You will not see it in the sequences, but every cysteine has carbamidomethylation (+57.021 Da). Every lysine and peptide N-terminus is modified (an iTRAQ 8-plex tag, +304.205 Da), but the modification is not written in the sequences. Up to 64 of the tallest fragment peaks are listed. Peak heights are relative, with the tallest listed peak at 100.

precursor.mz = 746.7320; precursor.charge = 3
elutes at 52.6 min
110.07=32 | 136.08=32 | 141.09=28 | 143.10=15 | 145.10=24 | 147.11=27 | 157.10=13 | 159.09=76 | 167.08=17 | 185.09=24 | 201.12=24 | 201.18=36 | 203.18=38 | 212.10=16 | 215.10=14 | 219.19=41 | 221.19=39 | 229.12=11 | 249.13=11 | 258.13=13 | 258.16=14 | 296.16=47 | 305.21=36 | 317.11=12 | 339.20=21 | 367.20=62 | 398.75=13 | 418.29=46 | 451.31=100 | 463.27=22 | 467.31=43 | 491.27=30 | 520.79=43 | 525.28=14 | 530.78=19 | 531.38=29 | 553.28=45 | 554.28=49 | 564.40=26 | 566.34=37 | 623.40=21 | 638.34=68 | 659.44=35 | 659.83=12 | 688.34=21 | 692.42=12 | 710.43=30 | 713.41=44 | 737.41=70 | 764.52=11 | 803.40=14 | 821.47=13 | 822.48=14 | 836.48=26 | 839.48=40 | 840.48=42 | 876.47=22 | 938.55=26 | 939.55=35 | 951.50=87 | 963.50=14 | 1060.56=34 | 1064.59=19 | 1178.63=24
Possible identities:
* GEFVVDLNPSYFDK (prob. 99%)
Modified residues: only the fixed ones
Molecular formula: C90[13C]14H156N22[15N]2O30
Monoisotopic mass: 2237.1830 Da
Mass error: -3.9 ppm
Intensity explained: 35%
Cleavages seen: 12 of 13
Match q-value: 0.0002
Protein match: Putative leucine-rich glioma-inactivated protein 1-like (C7M84_006289, A0A3R7MFS1)
Protein's organism: Penaeus vannamei
Precursor neutral mass: 2237.174 Da
Peptide ends: one end was not made by the enzyme
Order taken from the database: G1-E2
Fragment matches: y1+ 451.31, b6+ 951.50, b4+ 737.41, b3+ 638.34, y3+ 713.41, y2+ 566.34, cleaved tag 305.21, y6+ 1060.56, imm Y 136.08, b2+ 491.27, b5+ 836.48, b8+ 1178.63, a2+ 463.27, y4+ 876.47, y6++ 530.78, b7+ 1064.59, y5+ 963.50

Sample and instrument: The biological source of the sample is Penaeus vannamei. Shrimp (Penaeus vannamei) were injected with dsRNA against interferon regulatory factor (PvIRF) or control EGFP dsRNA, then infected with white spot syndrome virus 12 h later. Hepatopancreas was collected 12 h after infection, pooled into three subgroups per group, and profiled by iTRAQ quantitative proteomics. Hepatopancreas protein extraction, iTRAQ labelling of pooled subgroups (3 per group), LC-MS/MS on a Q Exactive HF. Recorded for this sample: material: hepatopancreas; treatment: white spot syndrome virus infection; time: 12 h post infection. Digested with trypsin. Spectra were acquired on Q Exactive HF.